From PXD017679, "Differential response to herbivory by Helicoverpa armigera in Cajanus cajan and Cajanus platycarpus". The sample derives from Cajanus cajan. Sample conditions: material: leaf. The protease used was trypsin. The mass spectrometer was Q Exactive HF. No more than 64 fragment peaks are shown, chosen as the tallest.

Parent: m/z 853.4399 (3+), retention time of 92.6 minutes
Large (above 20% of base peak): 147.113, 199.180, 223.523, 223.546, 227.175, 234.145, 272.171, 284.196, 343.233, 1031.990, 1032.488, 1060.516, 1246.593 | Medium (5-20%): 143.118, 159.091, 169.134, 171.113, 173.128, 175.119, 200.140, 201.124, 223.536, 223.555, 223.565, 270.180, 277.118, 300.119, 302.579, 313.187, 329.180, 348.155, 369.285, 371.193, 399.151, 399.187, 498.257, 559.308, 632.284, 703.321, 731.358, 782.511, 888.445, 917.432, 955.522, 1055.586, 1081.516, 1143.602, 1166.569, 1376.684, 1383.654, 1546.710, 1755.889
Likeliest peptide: LLGLVTQTSVYHWSIEGDSEPVK
How sure: confident
Other possibilities: none
Mods: none | Elemental formula: C116H180N28O37 | Mass error: -3.3 ppm | Share of listed intensity explained: 52% | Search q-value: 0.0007 | Species: Cajanus cajan
What each peak is: a2 (199.180) | b3 (284.196) | y3 (343.233) | b2 (227.175) | y11 (1246.593) | y18^2 13C (1032.488) | y18^2 (1031.990) | y10 (1060.516) | y1 (147.113) | y13 (1546.710) | y21^2 (1166.569) | y5 (559.308) | y12 (1383.654) | internal-VT (201.124) | imm(W) (159.091) | internal-GLV (270.180) | y16^2 (917.432) | y7 (731.358) | internal-VT-CO (173.128) | internal-LG-CO (143.118) | y19^2 (1081.516) | internal-LG (171.113) | internal-VTQ (329.180)